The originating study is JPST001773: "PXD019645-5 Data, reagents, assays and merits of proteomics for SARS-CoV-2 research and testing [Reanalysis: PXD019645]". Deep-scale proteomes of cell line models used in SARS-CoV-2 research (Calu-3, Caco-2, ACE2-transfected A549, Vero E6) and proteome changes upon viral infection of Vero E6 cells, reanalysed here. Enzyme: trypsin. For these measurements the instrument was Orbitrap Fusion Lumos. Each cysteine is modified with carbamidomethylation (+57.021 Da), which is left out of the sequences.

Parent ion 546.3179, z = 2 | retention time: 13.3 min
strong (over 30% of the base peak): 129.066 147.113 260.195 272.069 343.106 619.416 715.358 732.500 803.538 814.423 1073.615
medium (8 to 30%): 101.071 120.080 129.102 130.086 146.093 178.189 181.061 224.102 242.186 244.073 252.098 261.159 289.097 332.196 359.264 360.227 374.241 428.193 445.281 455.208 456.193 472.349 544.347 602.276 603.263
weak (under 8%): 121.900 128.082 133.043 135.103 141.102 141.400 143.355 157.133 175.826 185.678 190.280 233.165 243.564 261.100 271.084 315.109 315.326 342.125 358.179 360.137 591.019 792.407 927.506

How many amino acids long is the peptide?
Its length is 9 residues.

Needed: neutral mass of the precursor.
The m/z less the proton mass (1.00728), all multiplied by 2, is 1090.621 Da.

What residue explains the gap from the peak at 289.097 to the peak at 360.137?
Delta = 71.040; match: alanine (A) (residue mass 71.037).

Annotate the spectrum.
- a1, 101.07
- imm F, 120.08
- y1-H2O, 129.10
- y1-NH3, 130.09
- imm C(cam), 133.04
- y1, 147.11
- int LF-CO, 233.17
- y2-H2O, 242.19
- y2, 260.20
- a2, 261.10
- int LF, 261.16
- b2-H2O, 271.08
- b2-NH3, 272.07
- b2, 289.10
- int ALF, 332.20
- b3-H2O, 342.13
- b3-NH3, 343.11
- y3, 359.26
- b3, 360.14
- int FLV, 360.23
- int LFL, 374.24
- int ALFL, 445.28
- b4-H2O, 455.21
- b4-NH3, 456.19
- y4, 472.35
- b5-H2O, 602.28
- b5-NH3, 603.26
- y5, 619.42
- b6-H2O, 715.36
- y6, 732.50
- y7, 803.54
- b7-H2O, 814.42
- b8-H2O, 927.51

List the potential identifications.
QCALFLVLK
Estimated confidence: 99%

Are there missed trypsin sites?
None present.

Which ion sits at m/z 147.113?
Peak m/z 147.113 -> y1: the last residue (K), charge 1+.

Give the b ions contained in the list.
b2 and b3.